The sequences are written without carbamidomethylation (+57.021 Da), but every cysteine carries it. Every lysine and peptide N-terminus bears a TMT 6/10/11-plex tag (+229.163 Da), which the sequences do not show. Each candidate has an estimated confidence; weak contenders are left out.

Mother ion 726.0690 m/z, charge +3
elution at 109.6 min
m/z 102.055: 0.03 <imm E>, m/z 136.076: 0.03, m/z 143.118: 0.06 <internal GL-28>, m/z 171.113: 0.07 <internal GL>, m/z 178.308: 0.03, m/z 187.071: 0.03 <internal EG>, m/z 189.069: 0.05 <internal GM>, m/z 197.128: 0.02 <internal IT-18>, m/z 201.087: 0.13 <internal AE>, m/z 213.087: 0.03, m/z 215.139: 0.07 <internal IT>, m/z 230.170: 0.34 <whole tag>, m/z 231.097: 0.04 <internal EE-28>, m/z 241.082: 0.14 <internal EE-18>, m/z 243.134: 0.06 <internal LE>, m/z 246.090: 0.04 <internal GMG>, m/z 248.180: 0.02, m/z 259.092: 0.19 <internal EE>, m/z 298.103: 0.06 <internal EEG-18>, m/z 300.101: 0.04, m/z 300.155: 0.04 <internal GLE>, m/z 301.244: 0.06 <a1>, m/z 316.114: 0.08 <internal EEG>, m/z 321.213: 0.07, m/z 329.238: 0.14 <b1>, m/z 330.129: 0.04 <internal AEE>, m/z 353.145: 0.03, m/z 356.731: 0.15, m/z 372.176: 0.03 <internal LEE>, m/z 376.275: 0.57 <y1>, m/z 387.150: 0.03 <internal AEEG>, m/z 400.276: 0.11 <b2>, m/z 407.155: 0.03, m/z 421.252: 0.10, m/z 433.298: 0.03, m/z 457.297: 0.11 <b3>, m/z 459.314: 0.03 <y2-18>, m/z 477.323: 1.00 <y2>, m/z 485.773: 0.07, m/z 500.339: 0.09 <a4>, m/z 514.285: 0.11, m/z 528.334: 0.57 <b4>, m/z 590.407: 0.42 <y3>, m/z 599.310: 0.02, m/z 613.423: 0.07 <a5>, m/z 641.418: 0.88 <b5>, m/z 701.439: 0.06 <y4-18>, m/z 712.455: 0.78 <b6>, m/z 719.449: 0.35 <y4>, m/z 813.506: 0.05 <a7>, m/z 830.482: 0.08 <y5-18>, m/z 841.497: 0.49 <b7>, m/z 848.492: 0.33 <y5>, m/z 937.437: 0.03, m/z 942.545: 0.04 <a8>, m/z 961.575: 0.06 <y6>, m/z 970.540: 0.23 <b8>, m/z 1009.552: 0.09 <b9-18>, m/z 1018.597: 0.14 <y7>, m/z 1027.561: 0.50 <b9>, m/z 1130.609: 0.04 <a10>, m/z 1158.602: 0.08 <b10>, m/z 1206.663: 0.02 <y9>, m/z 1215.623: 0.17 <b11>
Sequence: VAGALAEEGMGLEEITK
Confidence: 99%
Competing matches: -
Calculated monoisotopic mass: 2175.1863 Da
Error: -0.5 ppm
Intensity explained: 92%
Source protein: Triokinase/FMN cyclase (Tkfc, Q8VC30)
Residues: 163-179
Measured neutral mass: 2175.185 Da
Residues whose order the peaks leave open: none

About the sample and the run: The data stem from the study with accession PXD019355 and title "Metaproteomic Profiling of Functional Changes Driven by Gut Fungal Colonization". The sample was obtained from Mus musculus. Gnotobiotic mice were colonized with a bacterial consortium, a fungal consortium, both, or kept germ-free to study how gut fungi change the host proteome. Jejunal tissue was analysed with TMT 6-plex labelling, with several samples mixed in each run. The sample: material: jejunal tissue. enzyme=trypsin. The instrument was Orbitrap Fusion Lumos, and the fragmentation method was HCD.